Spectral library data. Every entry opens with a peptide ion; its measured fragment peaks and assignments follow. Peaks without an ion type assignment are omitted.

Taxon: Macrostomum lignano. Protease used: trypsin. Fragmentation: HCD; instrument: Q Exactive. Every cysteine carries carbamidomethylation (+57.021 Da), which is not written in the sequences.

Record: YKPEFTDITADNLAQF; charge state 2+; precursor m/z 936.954
(101.0715 1722) (Imm-Q), (120.0811 4874) (Imm-F),
(136.0758 2650) (Imm-Y), (166.0866 2578) (y1),
(275.1387 516) (b2-NH3), (276.1346 9999) (y2-H2O),
(277.1188 7789) (y2-NH3), (288.1188 942) (int. TAD),
(292.1656 2568) (b2), (294.1451 2878) (y2),
(299.1714 540) (int. NLA), (301.1143 922) (int. ADN),
(313.1869 391) (int. LAQ), (343.1616 954) (int. DNL),
(348.1561 959) (y3-NH3), (364.1506 422) (int. FTD),
(365.1814 747) (y3), (374.1707 1587) (int. PEF),
(402.1609 922) (int. TADN), (414.1992 962) (int. ADNL),
(475.2188 732) (int. PEFT), (518.2614 419) (b4),
(590.2465 3033) (int. PEFTD), (698.3230 451) (b12 2+),
(703.3290 1158) (int. PEFTDI), (881.4026 749) (b7),
(994.4843 1059) (b8), (1077.5350 368) (b9-H2O),
(1095.5327 525) (b9), (1166.5702 406) (b10),
(1281.5980 604) (b11), (1395.6497 787) (b12),
(1396.6475 813) (b12 M+1)
ID confidence: 0.99